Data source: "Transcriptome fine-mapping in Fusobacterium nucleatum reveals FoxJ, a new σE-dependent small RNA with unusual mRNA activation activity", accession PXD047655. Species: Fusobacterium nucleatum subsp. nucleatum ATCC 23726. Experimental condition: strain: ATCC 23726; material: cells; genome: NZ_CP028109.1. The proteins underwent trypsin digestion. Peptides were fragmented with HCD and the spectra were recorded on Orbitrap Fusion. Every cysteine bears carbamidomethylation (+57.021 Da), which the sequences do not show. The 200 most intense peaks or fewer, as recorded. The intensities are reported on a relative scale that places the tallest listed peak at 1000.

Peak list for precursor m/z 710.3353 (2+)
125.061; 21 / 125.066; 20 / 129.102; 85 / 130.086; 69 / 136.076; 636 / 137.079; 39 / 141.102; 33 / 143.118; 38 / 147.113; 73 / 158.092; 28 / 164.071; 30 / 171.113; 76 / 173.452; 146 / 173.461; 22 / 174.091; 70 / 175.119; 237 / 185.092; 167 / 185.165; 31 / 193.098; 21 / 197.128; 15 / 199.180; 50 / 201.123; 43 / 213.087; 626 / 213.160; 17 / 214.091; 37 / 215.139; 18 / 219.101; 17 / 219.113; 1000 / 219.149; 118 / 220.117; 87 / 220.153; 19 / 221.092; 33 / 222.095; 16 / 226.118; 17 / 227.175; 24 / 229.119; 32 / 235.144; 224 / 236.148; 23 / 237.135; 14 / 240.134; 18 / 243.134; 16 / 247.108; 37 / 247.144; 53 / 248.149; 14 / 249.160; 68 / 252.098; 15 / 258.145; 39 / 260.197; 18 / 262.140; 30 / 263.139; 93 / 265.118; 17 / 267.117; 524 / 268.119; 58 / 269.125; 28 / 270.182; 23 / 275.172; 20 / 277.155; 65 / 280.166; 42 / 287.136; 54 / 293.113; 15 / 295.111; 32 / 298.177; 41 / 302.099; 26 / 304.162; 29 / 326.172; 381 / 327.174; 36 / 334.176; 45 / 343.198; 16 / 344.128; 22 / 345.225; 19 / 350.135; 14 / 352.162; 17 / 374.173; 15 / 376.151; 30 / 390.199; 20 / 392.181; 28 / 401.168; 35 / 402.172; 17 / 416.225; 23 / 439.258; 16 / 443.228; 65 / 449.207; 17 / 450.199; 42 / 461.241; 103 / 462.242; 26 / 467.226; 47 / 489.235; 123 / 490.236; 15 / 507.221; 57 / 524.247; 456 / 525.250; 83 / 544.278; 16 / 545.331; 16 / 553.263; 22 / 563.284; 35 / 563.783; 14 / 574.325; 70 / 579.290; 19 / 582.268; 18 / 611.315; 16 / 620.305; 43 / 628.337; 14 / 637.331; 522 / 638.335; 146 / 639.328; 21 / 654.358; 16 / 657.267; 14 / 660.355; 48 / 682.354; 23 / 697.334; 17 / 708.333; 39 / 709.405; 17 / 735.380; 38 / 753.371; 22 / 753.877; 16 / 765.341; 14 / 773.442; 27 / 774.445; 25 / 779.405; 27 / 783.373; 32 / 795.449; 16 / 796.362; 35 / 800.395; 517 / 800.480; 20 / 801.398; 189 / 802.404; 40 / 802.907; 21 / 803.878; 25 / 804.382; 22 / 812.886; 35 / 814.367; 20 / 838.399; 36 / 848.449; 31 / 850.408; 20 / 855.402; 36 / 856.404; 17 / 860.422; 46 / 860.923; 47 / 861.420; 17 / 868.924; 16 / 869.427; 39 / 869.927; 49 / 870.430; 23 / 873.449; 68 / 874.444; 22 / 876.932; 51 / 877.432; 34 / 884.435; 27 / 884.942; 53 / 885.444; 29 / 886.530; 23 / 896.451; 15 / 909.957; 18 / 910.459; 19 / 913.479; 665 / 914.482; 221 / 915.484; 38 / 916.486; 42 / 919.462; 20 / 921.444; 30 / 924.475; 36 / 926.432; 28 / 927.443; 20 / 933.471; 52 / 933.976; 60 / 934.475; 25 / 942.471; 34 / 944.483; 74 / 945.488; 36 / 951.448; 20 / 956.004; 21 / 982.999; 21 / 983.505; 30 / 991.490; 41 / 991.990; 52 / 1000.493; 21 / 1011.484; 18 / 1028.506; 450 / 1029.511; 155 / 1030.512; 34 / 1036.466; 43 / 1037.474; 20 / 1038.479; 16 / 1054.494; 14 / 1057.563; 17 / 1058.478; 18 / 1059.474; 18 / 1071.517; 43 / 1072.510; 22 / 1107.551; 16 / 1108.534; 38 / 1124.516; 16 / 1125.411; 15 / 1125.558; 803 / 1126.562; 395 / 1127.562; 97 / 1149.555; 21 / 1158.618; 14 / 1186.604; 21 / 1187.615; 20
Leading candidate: YMPDLYLGYER
Match confidence: confident
Other contenders: -
Modified residues: none; Molecular formula: C66H94N14O19S; Calculated mass: 1418.6540 Da; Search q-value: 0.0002; Taxon: Fusobacterium nucleatum; Neutral mass: 1418.656 Da; Order taken from the database: Y1-M2
Assignments:
y1: 175.119
y2: 304.162
y3: 467.226
y4: 524.247
y5: 637.331
y6: 800.395
y7: 913.479
y8: 1028.506
y9: 1125.558
y9++: 563.284
b2: 295.111
y1-NH3: 158.092
y2-NH3: 287.136
y3-NH3: 450.199
y4-NH3: 507.221
y5-NH3: 620.305
y6-NH3: 783.373
y7-NH3: 896.451
y8-NH3: 1011.484
y9-H2O: 1107.551
y9-NH3: 1108.534
a2: 267.117
internal-LG-CO: 143.118
internal-LG: 171.113
internal-PD-CO: 185.092
internal-GY-CO: 193.098
internal-DL-CO: 201.123
internal-PD: 213.087
internal-GY: 221.092
internal-DL: 229.119
internal-LY-CO: 249.160
internal-YE-CO: 265.118
internal-LY: 277.155
internal-YE: 293.113
internal-PDL: 326.172
internal-YLG: 334.176
internal-MPD: 344.128
internal-GYE: 350.135
internal-DLY: 392.181
internal-PDLY: 489.235
immonium Y: 136.076
immonium Y M+1: 137.079
internal-PD M+1: 214.091
a2 M+1: 268.119
internal-PDL M+1: 327.174
internal-PDLY M+1: 490.236
y4 M+1: 525.250
y9++ M+1: 563.783
y5 M+1: 638.335
y6 M+1: 801.398
y6 M+2: 802.404
y7 M+1: 914.482
y7 M+2: 915.484
y7 M+3: 916.486
y8 M+1: 1029.511
y8 M+2: 1030.512
y9 M+1: 1126.562
y9 M+2: 1127.562
Likely also present: YVLPRDEAIEYFRDVDK (3+), giving y1 147.113, y2 262.140, b2 263.139, y6 779.405, b7 873.449, y7 942.471, b8 944.483, b9 1057.563, y8 1071.517, b10 1186.604